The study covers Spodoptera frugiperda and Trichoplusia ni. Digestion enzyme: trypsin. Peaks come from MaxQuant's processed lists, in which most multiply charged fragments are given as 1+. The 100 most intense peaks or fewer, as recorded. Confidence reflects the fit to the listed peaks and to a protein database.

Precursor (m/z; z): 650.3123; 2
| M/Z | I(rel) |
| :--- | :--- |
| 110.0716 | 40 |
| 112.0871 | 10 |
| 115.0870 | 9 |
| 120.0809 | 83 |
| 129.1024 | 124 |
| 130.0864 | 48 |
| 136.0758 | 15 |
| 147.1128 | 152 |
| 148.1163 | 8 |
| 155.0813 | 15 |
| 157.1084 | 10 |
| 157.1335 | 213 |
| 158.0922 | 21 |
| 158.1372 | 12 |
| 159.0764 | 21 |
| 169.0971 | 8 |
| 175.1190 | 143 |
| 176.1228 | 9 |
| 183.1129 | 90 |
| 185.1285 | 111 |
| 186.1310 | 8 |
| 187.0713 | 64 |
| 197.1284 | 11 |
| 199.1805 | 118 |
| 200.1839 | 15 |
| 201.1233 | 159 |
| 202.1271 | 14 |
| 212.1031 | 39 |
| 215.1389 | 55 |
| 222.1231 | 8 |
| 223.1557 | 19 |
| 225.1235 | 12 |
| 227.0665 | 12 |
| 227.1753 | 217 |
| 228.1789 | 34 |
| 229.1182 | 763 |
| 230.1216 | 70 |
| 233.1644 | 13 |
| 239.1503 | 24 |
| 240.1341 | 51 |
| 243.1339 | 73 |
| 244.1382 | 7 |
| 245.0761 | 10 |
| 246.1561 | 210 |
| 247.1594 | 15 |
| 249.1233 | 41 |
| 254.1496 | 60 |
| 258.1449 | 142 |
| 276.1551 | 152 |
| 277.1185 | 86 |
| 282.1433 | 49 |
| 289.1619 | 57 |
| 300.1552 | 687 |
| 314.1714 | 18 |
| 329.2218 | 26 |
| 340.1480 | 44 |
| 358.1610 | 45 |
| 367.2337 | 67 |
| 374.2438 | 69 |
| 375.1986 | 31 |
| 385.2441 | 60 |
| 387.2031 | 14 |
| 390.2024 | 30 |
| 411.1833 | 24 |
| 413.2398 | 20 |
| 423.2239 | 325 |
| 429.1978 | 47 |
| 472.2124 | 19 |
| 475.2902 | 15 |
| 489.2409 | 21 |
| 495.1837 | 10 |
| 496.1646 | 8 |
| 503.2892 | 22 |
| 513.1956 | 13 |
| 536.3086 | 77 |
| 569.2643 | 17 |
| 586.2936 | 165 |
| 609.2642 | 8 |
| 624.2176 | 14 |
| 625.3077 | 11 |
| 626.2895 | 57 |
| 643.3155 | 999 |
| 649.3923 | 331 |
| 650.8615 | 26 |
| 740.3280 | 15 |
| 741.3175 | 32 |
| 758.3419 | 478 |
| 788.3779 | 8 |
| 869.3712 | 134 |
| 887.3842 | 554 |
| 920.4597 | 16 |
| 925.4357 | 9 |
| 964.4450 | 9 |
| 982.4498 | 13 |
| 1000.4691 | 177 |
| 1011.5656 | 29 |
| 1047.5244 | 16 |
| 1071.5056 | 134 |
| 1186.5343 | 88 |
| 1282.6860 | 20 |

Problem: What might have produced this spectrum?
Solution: LDALEDGPNEAR - 0.99

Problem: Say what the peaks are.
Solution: 175.1190 = y1 +R | 246.1561 = y2 +A | 375.1986 = y3 +E | 489.2409 = y4 +N | 586.2936 = y5 +P | 643.3155 = y6 +G | 758.3419 = y7 +D | 887.3842 = y8 +E | 1000.4691 = y9 +L | 1071.5056 = y10 +A | 1186.5343 = y11 +D | 229.1182 = b2 +LD | 300.1552 = b3 +A | 413.2398 = b4 +L | 157.1084 = y1-H2O | 158.0922 = y1-NH3 | 472.2124 = y4-NH3 | 569.2643 = y5-NH3 | 625.3077 = y6-H2O | 626.2895 = y6-NH3 | 740.3280 = y7-H2O | 741.3175 = y7-NH3 | 869.3712 = y8-H2O | 982.4498 = y9-H2O | 282.1433 = b3-H2O | 201.1233 = a2 | 385.2441 = a4 | 155.0813 = GP internal | 157.1335 = AL-CO internal | 159.0764 = DA-CO internal | 185.1285 = AL internal | 187.0713 = DA internal | 212.1031 = PN internal | 215.1389 = LE-CO internal | 225.1235 = LE-H2O internal | 227.0665 = ED-H2O internal | 243.1339 = LE internal | 245.0761 = ED internal | 314.1714 = ALE internal | 340.1480 = LED-H2O internal | 358.1610 = LED internal | 429.1978 = DALE internal | 112.0871 = imm R-NH3 | 158.1372 = AL-CO internal M+1 | 176.1228 = y1 M+1 | 186.1310 = AL internal M+1 | 202.1271 = a2 M+1 | 230.1216 = b2 M+1 | 244.1382 = LE internal M+1 | 247.1594 = y2 M+1

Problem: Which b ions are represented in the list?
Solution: b2, b3 and b4.

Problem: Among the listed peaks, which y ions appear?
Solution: y1, y2, y3, y4, y5, y6, y7, y8, y9, y10 and y11.